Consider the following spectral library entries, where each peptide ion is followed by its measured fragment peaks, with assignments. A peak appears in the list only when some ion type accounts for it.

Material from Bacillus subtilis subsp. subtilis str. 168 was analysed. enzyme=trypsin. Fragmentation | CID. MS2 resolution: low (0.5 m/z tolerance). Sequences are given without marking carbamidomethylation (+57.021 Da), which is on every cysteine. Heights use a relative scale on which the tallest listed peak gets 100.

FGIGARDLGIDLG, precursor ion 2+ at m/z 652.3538
541.4 8 y11-H2O++
549.4 8 b11-H2O++
558.4 100 b11++
587.4 7 y6+
615.0 45 b12++
830.6 25 b8+
887.6 11 b9+
986.6 12 y10+
1000.7 69 b10+
1115.7 42 b11+
How sure: near certain